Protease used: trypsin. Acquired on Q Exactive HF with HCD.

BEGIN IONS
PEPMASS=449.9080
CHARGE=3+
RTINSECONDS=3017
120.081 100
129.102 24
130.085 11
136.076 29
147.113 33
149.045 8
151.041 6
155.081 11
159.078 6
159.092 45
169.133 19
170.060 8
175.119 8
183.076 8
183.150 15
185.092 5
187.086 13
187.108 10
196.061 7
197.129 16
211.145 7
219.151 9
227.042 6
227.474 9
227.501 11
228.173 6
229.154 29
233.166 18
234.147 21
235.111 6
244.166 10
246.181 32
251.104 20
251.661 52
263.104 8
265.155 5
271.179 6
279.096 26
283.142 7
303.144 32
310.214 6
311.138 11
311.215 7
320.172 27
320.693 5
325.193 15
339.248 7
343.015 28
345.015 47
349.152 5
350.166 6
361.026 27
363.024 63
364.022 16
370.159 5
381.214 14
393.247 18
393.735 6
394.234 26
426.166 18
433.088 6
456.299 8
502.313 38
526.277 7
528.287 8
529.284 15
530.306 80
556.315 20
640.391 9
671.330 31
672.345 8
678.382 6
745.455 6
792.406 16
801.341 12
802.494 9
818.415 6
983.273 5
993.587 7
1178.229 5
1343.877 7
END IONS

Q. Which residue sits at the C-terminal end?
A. It is lysine (K).

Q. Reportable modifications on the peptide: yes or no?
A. No, there is none to report.

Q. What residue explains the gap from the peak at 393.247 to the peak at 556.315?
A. The observed gap, 163.068, agrees with the residue mass of tyrosine (Y), 163.063.

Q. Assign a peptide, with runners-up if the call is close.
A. YRPLFDYFVK [0.99]

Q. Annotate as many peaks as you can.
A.
120.081,Imm-F
129.102,y1-H2O
130.085,y1-NH3
136.076,Imm-Y
147.113,y1
197.129,y3^2
228.173,y2-H2O
229.154,y2-NH3
246.181,y2
303.144,b2-NH3
320.172,b2
393.247,y3
426.166,internal-FDY
502.313,a4
530.306,b4
556.315,y4
671.330,y5
792.406,b6
818.415,y6

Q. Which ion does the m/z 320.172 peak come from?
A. m/z 320.172 corresponds to b2, i.e. the first 2 residues (YR), charge 1+.

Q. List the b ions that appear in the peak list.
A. b2, b4 and b6.

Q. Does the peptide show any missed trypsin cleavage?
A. No site was missed.

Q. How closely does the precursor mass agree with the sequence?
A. The deviation from the calculated m/z of 449.9080 is -0.1 ppm.